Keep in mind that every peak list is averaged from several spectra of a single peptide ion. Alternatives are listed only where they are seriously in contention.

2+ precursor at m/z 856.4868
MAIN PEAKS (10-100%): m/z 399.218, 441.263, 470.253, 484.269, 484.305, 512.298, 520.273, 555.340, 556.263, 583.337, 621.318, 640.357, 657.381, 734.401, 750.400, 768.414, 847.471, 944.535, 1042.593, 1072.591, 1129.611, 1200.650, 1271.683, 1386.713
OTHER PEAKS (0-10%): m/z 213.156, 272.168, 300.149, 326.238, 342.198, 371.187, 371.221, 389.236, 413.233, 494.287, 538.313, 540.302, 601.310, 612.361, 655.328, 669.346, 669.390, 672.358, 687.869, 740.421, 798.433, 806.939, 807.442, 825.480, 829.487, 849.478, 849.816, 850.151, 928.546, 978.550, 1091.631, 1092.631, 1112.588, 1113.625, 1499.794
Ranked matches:
- VLLDAAGQPILTMLEK - confident, 99%
Mods: none
Calculated mass: 1710.9590 Da
Share of listed intensity explained: 74%
Bond coverage: 12 of 15
Peak assignments: 213.156 b2, 300.149 internal LDA, 326.238 b3, 342.198 internal LLD, 371.187 internal LDAA, 371.221 y3-H2O, 389.236 y3, 413.233 internal LLDA, 441.263 b4, 484.305 a5, 494.287 b5-H2O, 512.298 b5, 520.273 y4, 555.340 a6, 583.337 b6, 612.361 a7, 621.318 y5, 640.357 b7, 669.390 internal PILTML, 734.401 y6, 740.421 a8, 750.400 y14^2, 768.414 b8, 798.433 y15-NH3^2, 806.939 y15^2, 807.442 y15^2 13C, 944.535 y8, 978.550 b10, 1072.591 y9, 1091.631 b11, 1092.631 b11 13C, 1112.588 y10-NH3, 1129.611 y10, 1200.650 y11, 1271.683 y12, 1386.713 y13, 1499.794 y14

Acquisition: Derived from Zea mays. Tandem mass spectra were obtained by CID.